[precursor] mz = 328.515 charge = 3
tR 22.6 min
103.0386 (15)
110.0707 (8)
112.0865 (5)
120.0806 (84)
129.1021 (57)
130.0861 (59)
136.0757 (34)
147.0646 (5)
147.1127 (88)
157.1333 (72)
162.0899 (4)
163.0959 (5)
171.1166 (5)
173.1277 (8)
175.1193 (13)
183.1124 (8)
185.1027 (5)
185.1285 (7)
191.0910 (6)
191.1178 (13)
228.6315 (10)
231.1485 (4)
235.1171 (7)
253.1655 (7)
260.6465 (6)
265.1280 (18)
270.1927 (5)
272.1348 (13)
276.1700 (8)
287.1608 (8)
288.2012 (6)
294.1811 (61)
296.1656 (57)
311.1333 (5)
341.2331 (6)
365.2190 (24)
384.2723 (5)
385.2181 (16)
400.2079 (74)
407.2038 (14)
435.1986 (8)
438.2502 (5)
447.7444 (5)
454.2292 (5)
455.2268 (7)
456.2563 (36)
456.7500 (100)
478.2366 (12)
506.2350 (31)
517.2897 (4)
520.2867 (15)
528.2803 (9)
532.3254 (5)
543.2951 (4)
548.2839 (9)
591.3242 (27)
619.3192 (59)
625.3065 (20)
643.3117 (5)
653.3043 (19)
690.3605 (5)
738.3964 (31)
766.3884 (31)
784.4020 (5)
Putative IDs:
1. AIRDYAFK, probability 99%
Modifications: none | Elemental formula: C46H70N12O12 | Monoisotopic mass: 982.5236 Da | Matched intensity: 71% | From protein: 1-phosphatidylinositol 4,5-bisphosphate phosphodiesterase delta-1 (PLCD1, P51178) | Location: 372-379
Ion assignments:
y1: 147.11
y2: 294.18
y3: 365.22
y3++: 183.11
y4: 528.28
y5: 643.31
y6++: 400.21
y7++: 456.75
b2: 185.13
b3: 341.23
b3++: 171.12
b4: 456.26
b4++: 228.63
b5: 619.32
b6: 690.36
y1-H2O: 129.10
y1-NH3: 130.09
y2-H2O: 276.17
y7-H2O++: 447.74
b4-H2O: 438.25
a2: 157.13
a5: 591.32
internal IR: 270.19
internal RD: 272.13
internal IRD: 385.22
internal RDY: 435.20
internal RDYA: 506.24
internal IRDY: 548.28
Imm-R-NH3: 112.09
Imm-F: 120.08
Imm-Y: 136.08

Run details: Species: Homo sapiens. Digestion protease: trypsin. The technique used to fragment the peptides was HCD.